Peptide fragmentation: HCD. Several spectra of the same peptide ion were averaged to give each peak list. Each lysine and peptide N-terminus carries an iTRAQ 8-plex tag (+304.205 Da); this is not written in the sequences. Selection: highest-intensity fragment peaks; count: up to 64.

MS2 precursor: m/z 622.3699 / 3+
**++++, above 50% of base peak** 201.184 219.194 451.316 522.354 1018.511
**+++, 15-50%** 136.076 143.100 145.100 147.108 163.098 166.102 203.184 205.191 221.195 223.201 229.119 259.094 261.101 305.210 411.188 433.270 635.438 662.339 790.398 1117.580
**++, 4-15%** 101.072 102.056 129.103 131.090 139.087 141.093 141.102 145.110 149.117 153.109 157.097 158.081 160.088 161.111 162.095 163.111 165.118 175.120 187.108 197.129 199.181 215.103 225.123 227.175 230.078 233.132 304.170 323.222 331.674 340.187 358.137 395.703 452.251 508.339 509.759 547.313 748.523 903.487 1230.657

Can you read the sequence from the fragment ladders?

The precursor is at m/z 622.3699, its charge is 3+, and its neutral mass is 1864.088 Da.

y-ion series, C-terminus onward, starting at 19.018 (water plus a proton):
y1 451.316: +432.298 = K(+304.21)
y2 522.354: +71.038 = A
y3 635.438: +113.084 = L/I
y4 748.523: +113.085 = L/I
Intact peptide (MH+) less the final y ion: 1116.57 = residues left unassigned

For the b series, read from the N-terminus and start from a proton (1.007):
b1 433.270: +432.263 = Q with the terminal +304.21
b2 547.313: +114.043 = N
b3 662.339: +115.026 = D
b4 790.398: +128.059 = Q
b5 903.487: +113.089 = L/I
b6 1018.511: +115.024 = D
b7 1117.580: +99.069 = V
b8 1230.657: +113.077 = L/I
Gap from the last b ion to MH+ - H2O: 616.43 = residues left unassigned

We match the spectrum to QNDQIDVLLAK, calculated mass 1864.088 Da. The masses do not tell L from I, so that choice is not read from the ladders.

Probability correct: 99%
Fragment assignments:
101.072,imm. Q
305.210,intact tag
358.137,int NDQ
433.270,b1
451.316,y1
522.354,y2
547.313,b2
635.438,y3
662.339,b3
748.523,y4
790.398,b4
903.487,b5
1018.511,b6
1117.580,b7
1230.657,b8